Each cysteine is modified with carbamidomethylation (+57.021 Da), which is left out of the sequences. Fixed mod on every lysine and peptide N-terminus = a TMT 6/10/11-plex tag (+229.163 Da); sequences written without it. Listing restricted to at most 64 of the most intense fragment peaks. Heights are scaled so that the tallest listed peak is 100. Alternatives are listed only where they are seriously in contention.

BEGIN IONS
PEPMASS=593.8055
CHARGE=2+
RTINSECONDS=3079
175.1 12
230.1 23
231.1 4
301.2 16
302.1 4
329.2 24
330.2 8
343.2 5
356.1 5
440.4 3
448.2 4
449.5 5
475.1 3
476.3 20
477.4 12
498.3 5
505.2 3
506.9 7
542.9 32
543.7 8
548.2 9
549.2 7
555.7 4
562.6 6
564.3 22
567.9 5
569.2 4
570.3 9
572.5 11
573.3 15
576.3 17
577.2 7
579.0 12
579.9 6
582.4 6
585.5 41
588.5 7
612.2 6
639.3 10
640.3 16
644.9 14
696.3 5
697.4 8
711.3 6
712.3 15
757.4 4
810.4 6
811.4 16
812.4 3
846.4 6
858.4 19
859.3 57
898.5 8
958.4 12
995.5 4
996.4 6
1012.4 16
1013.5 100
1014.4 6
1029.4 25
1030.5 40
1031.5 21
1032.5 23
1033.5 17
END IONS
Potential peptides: {"VFYGNSDR": 0.99}
PTMs: only the fixed ones
Monoisotopic mass: 1185.5981 Da
Precursor error: -1.4 ppm
Backbone bonds with an ion: 6 of 7
From protein: Retinoschisin (Rs1, Q9Z1L4)
Protein positions: 175-182
Taxon: Mus musculus
Measured neutral mass: 1185.596 Da
Order not fixed by the main ion series: S6-D7
Matched peaks: [(175.1, "y(1) +R"), (548.2, "y(5)"), (711.3, "y(6) +Y"), (356.1, "y(6)^2+"), (858.4, "y(7) +F"), (329.2, "b(1) +V"), (476.3, "b(2) +F"), (639.3, "b(3) +Y"), (696.3, "b(4) +G"), (810.4, "b(5) +N"), (1012.4, "b(7) +SD"), (995.5, "b(7)-NH3"), (301.2, "a(1)"), (448.2, "a(2)")]

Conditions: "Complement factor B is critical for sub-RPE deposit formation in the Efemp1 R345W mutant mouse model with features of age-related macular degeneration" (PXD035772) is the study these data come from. Species of origin: Mus musculus. Digestion enzyme: trypsin. The peptide ions were fragmented by CID; the mass spectrometer was Orbitrap Fusion Lumos. The fragment scans are low resolution (about ±0.5 m/z).